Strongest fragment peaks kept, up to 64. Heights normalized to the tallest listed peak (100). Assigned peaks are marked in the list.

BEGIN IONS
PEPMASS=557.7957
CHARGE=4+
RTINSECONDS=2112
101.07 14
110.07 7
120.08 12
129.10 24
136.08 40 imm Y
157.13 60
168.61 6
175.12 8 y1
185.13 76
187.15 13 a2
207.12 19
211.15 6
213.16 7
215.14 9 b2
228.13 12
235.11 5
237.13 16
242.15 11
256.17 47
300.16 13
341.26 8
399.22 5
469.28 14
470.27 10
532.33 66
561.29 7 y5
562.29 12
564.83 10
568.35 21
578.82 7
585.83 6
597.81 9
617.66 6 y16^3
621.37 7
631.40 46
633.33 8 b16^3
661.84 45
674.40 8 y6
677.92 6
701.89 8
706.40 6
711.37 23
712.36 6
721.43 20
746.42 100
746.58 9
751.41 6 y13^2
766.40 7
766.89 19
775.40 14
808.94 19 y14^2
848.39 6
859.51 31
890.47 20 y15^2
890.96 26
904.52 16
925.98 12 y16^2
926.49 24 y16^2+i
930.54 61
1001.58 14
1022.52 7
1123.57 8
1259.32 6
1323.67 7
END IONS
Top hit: ITYAYDDDELKKVLETVGR (90%)
PTMs: none
Calculated monoisotopic mass: 2227.1372 Da
Bond coverage: 9 of 18
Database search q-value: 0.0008
Protein's organism: Acididesulfobacillus acetoxydans
Measured neutral mass: 2227.154 Da
Apparently also in the isolation window: LAAIDVPFLR/2 at m/z 557.84, with b2 185.13, b3 256.17, y4 532.33, y5 631.40, y6 746.42, y7 859.51, y8 930.54

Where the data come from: The origin of the sample is Acididesulfobacillus acetoxydans. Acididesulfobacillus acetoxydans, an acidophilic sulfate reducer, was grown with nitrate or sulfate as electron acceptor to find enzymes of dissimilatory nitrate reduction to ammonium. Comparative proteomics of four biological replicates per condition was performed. Cleavage enzyme: trypsin. MS/MS on Orbitrap Exploris 480, fragmentation by HCD.